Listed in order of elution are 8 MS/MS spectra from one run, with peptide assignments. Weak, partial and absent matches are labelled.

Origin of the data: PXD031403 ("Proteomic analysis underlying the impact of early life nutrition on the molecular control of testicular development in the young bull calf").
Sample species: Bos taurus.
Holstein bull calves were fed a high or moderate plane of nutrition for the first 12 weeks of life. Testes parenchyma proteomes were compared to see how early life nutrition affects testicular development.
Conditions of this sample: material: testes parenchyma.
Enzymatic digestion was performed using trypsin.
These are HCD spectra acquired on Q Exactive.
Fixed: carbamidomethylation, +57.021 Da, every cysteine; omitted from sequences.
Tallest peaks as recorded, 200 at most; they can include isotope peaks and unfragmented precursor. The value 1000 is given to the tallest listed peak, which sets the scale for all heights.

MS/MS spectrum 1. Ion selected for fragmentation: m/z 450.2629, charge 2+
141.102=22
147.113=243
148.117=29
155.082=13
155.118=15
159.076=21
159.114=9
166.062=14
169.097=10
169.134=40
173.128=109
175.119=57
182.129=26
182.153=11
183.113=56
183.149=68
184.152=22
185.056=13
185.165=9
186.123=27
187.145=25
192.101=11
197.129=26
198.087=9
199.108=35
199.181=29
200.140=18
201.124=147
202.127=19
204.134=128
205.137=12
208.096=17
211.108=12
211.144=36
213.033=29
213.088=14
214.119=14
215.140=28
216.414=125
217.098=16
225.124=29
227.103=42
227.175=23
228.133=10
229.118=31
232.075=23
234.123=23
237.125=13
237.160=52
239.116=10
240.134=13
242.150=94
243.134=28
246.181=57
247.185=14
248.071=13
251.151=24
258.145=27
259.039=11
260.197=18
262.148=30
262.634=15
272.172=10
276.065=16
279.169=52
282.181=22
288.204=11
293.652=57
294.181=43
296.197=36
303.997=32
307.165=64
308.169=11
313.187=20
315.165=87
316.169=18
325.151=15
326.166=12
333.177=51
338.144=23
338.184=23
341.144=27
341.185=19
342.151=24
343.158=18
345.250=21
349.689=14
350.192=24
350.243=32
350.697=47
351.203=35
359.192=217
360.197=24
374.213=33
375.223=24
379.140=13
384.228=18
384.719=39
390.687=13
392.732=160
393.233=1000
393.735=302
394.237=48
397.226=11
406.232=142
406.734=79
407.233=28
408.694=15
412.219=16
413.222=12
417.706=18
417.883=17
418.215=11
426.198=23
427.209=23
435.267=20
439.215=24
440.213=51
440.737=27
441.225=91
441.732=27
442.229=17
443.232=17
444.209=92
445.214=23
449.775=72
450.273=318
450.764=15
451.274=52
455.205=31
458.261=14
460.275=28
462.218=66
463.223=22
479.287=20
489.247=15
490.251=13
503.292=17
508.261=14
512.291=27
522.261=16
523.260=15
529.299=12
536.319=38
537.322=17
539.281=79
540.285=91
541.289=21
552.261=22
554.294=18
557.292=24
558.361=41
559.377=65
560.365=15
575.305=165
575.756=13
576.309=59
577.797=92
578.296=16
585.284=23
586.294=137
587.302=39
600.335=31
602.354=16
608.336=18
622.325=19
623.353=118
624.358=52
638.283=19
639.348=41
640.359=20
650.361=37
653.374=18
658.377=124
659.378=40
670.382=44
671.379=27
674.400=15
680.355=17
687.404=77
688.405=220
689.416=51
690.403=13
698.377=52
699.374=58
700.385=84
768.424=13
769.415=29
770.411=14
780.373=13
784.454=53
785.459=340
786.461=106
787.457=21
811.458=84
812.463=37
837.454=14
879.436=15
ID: VNTELPVK (50%)
Fragment ions: y1 147.113 | y1 13C 148.117 | a2 186.123 | b2 214.119 | y2 246.181 | y2 13C 247.185 | b3 315.165 | b3 13C 316.169 | b4-H2O 426.198 | b4 444.209 | b4 13C 445.214 | a5 529.299 | b5-H2O 539.281 | b5 557.292
Probably co-isolated: LPENVVVK, charge 2, m/z 449.27; its peaks: b2 211.144 | y3 345.250 | y5 558.361 | y6 687.404 | y7 784.454

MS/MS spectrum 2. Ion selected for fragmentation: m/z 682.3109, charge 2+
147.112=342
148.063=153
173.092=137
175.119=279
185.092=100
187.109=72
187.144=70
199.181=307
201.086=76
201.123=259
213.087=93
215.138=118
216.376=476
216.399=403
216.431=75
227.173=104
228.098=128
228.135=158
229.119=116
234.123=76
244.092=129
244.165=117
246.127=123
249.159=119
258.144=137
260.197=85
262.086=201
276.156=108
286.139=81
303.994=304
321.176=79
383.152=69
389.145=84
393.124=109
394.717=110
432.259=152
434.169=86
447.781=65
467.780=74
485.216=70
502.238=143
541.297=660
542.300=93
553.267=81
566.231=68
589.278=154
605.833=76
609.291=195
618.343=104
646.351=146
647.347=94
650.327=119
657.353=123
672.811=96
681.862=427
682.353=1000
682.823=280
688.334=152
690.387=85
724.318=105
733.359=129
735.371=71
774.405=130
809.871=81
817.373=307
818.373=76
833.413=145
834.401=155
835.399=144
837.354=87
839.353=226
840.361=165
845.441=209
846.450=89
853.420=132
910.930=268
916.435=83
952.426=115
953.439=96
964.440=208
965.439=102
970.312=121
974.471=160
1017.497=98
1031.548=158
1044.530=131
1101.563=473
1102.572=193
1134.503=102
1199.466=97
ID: GDLNFEM(+15.99)PPAEK (85%)
Intensity explained: 17%
Bonds covered: 7 of 11
Fragment ions: y1 147.112 | a3 258.144 | y2 276.156 | b3 286.139 | b4-NH3 383.152 | y5 541.297 | y5 13C 542.300 | y6 688.334 | y7 817.373 | y7 13C 818.373 | b9-CH4SO 953.439 | y8 964.440 | y8 13C 965.439

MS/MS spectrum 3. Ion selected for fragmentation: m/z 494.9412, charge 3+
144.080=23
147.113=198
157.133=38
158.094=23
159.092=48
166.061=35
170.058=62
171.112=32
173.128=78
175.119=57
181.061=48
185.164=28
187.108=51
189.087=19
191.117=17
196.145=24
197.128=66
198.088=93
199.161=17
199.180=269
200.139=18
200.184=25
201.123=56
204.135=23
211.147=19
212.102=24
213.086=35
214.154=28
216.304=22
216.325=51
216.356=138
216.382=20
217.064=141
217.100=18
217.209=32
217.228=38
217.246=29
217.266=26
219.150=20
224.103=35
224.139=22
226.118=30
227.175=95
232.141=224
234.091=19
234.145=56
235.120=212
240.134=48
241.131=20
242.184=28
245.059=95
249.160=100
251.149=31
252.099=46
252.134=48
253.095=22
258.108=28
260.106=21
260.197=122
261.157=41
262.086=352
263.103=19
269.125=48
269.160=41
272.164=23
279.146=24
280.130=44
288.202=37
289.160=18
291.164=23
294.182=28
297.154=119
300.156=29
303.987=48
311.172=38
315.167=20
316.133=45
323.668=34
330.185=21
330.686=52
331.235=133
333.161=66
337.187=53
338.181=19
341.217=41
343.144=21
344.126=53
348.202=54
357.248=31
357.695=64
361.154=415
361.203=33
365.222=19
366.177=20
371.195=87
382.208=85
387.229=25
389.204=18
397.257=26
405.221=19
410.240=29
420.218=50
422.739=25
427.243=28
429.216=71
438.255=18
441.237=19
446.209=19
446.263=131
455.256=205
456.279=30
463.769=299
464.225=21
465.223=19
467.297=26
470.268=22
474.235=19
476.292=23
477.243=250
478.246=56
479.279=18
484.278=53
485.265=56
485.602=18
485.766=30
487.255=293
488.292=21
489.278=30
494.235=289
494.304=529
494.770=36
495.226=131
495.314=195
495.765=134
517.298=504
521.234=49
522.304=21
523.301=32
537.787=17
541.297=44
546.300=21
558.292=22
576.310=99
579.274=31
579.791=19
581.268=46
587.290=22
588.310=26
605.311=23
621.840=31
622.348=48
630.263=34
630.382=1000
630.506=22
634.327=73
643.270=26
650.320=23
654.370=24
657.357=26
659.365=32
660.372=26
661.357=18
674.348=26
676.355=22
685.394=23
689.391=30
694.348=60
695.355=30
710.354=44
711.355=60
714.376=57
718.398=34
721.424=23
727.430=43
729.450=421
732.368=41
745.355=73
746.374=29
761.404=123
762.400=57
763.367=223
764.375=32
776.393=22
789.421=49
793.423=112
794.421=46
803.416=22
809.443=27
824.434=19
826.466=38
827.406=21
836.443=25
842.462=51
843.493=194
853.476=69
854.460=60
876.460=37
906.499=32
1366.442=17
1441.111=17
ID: no peptide assigned
Seems to contain ions of: M(+15.99)NVLADALK, charge 2, m/z 495.77; its peaks: y1 147.113 | y2 260.197 | b2 262.086 | y3 331.235 | b3 361.154 | y4 446.263 | b4 474.235 | y5 517.298 | y6 630.382 | y7 729.450 | y8 843.493

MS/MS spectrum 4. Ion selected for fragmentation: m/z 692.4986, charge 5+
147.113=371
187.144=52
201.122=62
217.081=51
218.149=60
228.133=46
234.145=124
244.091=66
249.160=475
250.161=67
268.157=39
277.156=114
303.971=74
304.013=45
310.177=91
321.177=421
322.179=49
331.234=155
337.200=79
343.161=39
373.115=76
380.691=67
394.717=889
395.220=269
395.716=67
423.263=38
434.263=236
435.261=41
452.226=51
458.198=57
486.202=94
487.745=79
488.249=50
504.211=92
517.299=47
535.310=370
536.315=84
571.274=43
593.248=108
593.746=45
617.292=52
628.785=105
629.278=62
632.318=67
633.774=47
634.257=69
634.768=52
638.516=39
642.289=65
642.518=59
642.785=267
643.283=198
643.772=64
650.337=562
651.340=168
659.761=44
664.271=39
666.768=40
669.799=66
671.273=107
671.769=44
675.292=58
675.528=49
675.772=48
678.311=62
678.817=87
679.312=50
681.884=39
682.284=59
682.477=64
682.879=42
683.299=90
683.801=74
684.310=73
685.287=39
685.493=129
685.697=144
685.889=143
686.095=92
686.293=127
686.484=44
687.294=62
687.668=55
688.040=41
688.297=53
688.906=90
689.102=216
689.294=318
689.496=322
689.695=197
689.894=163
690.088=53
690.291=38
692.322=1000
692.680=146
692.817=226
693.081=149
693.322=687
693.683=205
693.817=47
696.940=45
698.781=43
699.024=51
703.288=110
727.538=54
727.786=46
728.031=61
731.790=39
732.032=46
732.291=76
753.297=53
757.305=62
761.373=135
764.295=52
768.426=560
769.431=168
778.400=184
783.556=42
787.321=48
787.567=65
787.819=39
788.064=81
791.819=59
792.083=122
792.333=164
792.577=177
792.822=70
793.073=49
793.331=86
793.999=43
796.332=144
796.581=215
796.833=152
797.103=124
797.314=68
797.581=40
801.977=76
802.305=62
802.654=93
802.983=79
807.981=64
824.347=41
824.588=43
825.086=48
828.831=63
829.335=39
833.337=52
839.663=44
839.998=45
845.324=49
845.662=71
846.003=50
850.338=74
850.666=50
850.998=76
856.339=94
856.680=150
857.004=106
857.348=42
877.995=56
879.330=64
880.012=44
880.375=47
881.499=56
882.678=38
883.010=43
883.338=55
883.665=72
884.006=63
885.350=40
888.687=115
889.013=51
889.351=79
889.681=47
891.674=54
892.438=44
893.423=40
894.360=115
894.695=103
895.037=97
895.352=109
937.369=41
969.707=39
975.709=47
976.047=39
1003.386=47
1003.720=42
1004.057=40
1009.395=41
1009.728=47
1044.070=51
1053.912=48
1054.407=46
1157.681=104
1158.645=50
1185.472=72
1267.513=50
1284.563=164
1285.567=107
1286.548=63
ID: none found

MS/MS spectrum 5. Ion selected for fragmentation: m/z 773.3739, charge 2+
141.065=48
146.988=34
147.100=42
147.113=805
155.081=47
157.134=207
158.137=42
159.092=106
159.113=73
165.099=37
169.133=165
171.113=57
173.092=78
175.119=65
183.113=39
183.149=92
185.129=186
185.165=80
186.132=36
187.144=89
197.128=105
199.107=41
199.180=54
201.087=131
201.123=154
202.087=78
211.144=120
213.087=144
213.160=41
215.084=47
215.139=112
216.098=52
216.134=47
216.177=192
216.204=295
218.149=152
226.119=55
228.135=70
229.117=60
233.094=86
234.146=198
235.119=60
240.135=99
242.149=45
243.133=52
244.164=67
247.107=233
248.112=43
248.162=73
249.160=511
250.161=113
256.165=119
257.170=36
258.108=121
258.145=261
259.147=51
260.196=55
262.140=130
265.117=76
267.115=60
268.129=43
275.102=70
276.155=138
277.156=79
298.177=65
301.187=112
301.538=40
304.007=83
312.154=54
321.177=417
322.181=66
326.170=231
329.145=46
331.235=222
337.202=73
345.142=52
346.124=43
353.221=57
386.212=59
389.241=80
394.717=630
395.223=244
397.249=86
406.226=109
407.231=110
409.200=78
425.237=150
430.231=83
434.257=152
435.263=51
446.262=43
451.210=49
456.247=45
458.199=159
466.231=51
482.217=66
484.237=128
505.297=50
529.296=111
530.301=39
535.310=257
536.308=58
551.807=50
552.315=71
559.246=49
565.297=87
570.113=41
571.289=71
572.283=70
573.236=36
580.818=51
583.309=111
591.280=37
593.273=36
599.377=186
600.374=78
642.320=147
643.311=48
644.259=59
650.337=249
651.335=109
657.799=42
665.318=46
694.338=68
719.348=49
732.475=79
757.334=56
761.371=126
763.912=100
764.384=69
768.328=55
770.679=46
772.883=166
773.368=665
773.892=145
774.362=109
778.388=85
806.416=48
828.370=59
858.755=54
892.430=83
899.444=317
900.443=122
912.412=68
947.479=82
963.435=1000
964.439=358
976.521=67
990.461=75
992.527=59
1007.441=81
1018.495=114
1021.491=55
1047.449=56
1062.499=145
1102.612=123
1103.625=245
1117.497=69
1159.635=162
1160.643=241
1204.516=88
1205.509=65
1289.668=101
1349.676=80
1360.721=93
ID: none found

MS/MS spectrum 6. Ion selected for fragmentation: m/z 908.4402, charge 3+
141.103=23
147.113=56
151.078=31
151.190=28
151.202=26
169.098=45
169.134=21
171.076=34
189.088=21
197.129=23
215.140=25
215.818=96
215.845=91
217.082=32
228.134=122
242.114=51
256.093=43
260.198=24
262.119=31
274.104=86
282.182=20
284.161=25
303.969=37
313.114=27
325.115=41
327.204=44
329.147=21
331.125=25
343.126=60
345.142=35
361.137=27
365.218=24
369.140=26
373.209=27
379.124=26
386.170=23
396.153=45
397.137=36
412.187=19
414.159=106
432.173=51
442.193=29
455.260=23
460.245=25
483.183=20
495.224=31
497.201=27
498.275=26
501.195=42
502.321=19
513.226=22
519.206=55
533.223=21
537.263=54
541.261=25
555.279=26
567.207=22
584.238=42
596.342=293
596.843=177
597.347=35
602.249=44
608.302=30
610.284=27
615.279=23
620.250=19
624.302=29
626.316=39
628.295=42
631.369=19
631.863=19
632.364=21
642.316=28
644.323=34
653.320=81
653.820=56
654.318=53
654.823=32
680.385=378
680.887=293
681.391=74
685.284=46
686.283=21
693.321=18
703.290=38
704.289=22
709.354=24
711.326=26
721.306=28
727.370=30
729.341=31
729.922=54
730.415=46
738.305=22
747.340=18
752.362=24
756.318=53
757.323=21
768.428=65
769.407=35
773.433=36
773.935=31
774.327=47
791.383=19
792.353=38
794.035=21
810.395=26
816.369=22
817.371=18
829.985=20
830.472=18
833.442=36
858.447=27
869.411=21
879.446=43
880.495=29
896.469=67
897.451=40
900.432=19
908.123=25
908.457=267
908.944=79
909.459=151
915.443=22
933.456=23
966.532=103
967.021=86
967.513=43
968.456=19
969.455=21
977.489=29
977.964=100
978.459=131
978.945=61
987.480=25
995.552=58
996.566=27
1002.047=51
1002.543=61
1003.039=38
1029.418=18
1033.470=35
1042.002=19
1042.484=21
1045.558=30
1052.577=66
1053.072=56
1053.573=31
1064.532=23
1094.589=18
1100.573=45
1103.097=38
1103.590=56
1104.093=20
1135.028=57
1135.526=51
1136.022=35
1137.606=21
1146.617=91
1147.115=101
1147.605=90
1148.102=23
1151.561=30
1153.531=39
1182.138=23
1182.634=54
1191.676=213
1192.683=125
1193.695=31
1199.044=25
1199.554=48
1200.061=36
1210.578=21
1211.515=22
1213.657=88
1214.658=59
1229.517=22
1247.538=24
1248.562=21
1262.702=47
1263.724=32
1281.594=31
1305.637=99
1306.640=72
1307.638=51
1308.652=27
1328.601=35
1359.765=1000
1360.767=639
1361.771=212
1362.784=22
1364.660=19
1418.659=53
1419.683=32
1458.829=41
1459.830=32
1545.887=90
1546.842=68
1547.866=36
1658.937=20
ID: no peptide assigned

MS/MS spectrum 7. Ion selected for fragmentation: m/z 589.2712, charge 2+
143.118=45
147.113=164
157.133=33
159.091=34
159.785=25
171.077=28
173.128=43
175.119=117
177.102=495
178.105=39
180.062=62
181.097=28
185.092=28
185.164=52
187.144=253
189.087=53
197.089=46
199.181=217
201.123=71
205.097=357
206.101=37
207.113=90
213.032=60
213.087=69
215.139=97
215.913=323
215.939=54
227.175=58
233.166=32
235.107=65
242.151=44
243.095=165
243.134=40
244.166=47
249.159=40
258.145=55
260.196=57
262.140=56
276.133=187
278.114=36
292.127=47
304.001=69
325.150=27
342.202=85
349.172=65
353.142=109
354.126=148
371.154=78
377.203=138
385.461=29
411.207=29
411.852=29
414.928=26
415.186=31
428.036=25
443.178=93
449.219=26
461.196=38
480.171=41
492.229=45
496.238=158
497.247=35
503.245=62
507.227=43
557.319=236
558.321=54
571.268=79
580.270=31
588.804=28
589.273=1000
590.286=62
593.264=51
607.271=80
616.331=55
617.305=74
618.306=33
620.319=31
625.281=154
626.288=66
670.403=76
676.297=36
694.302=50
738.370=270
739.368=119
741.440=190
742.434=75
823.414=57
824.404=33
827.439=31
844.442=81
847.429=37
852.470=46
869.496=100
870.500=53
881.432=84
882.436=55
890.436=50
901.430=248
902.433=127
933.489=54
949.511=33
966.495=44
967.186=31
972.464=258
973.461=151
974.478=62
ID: no reliable match
Seems to contain ions of: GFAYIEFSDK, charge 2, m/z 588.78; its peaks: y1 147.113 | b2 205.097 | y2 262.140 | b3 276.133 | y3 349.172 | y4 496.238 | y5 625.281 | y6 738.370 | y7 901.430 | y8 972.464

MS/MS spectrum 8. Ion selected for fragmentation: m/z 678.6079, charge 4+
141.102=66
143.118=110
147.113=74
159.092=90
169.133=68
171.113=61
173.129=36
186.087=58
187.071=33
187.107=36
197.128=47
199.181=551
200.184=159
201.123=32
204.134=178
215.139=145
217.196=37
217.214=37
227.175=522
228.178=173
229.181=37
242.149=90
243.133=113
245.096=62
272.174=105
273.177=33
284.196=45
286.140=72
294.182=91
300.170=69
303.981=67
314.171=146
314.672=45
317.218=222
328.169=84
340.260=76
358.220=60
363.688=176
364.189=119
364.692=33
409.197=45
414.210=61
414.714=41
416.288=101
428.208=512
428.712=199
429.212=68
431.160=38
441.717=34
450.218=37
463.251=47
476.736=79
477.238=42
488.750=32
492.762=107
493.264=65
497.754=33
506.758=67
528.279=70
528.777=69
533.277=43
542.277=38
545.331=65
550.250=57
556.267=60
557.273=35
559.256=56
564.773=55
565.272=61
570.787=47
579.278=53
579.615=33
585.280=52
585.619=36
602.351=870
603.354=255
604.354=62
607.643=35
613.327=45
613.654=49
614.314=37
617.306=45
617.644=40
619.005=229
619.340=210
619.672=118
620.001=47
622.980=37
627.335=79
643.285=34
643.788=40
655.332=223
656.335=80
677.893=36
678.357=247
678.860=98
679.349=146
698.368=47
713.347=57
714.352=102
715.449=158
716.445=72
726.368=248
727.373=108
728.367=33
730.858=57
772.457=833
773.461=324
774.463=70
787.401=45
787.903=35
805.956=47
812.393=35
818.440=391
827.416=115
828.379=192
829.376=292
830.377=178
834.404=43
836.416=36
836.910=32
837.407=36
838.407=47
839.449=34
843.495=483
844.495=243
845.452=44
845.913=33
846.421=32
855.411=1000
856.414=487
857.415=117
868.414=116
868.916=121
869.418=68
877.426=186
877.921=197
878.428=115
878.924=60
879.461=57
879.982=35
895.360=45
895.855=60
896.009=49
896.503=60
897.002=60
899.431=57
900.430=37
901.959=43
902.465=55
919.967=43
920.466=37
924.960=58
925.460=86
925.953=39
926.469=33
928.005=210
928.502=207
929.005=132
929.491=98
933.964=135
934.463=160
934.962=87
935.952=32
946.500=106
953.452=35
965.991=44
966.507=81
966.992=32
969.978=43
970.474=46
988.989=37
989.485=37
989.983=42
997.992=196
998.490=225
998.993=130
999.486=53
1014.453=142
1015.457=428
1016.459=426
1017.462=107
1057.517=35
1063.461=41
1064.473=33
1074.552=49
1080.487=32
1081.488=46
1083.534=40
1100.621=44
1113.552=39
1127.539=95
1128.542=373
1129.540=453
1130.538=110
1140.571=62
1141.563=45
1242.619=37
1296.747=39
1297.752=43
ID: no confident match
Seems to contain ions of: LIIWDSYTTNK, charge 2, m/z 677.36; its peaks: y1 147.113 | b2 227.175 | b3 340.260 | y4 463.251 | y6 713.347 | y7 828.379 | y8 1014.453 | y9 1127.539